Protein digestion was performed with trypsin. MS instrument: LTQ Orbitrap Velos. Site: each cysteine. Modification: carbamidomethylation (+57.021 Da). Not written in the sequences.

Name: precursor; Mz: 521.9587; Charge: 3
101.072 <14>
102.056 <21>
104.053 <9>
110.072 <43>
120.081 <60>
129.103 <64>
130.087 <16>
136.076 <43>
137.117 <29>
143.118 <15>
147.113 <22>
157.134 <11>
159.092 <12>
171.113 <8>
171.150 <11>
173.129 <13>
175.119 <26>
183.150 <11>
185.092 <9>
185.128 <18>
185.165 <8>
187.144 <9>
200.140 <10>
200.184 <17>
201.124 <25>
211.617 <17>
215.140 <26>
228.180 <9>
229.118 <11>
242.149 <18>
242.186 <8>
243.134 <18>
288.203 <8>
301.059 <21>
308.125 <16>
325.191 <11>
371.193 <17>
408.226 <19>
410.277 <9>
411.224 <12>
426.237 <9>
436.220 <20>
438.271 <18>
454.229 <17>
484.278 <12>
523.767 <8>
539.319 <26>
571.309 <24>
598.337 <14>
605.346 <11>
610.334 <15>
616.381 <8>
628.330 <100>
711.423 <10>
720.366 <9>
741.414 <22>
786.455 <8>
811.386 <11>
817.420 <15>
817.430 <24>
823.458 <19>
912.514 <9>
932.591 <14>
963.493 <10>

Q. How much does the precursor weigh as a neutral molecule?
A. Using (m/z − 1.00728) × 3, the mass is 1562.854 Da.

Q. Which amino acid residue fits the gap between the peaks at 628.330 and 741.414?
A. The distance between the peaks is 113.084, which fits the residue mass of leucine or isoleucine (L/I), 113.084.

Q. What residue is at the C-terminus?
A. R (arginine).

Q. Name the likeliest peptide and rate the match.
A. VNK[+8.0142]PTGFALGSIEGR[+10.0083]
Assignment confidence: confident, 99%

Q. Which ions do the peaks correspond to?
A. 102.056 (imm. E); 120.081 (imm. F); 185.128 (y1); 215.140 (b4-H2O²⁺); 242.149 (y2); 371.193 (y3); 484.278 (y4); 571.309 (y5); 605.346 (b6); 628.330 (y6); 741.414 (y7); 823.458 (b8)

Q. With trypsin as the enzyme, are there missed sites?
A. Missed cleavages: none.

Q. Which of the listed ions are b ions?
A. b6 and b8.